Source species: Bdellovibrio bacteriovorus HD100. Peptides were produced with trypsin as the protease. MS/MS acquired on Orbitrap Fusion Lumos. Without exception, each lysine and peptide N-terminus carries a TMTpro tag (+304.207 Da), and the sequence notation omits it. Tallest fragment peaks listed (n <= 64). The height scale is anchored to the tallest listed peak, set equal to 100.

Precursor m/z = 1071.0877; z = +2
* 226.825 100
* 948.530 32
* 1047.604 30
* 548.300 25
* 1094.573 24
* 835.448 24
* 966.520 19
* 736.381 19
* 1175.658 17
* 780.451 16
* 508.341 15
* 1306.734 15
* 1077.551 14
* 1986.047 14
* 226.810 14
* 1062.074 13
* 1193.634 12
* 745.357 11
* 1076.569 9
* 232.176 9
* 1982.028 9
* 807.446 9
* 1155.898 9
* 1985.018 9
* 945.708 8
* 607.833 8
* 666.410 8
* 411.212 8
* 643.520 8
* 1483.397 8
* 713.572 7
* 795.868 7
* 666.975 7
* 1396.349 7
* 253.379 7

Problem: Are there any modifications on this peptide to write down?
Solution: No, there is none to report.

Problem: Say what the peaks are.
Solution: 508.341 is y2; 548.300 is b3; 666.410 is y4; 736.381 is b5; 780.451 is y5; 835.448 is b6; 948.530 is b7; 966.520 is y7; 1047.604 is b8; 1062.074 is precursor-H2O²⁺; 1076.569 is y8-H2O; 1077.551 is y8-NH3; 1094.573 is y8; 1175.658 is b9; 1193.634 is y9; 1306.734 is y10

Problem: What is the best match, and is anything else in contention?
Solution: GADSTVLVQGENGTGK (99%)